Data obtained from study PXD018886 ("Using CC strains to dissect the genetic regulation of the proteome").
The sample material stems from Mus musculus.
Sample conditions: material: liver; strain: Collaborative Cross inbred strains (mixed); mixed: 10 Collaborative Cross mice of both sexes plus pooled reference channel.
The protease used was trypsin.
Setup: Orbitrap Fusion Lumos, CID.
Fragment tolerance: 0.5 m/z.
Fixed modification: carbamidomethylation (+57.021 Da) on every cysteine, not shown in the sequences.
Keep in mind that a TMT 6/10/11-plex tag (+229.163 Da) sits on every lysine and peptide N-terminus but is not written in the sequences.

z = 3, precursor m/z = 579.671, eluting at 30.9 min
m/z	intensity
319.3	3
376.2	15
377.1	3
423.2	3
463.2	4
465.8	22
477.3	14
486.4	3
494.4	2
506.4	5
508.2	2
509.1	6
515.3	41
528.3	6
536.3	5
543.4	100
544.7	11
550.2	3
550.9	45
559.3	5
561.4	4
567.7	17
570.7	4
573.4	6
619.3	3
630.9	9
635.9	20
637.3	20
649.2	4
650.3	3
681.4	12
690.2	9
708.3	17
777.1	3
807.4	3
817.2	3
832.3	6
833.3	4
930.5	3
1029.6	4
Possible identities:
1. ALSTSQLVACTK - 99%
Molecular formula: C69[13C]8H135N17[15N]2O23S
Calculated monoisotopic mass: 1735.9908 Da
Protein match: Talin-1 (Tln1, P26039)
Protein's organism: Mus musculus
Precursor neutral mass: 1735.991 Da
Order taken from the database: A1-L7
Peak labels:
- 550.9: b9²⁺
- 515.3: b8²⁺
- 465.8: b7²⁺
- 637.3: y3
- 708.3: y4
- 376.2: y1
- 477.3: y2
- 681.4: b11²⁺
- 630.9: b10²⁺
- 559.3: y8-H2O²⁺
- 506.4: b8-H2O²⁺
- 1029.6: b8
- 319.3: y3²⁺
- 930.5: b7
- 377.1: y1 iso1
- 807.4: y5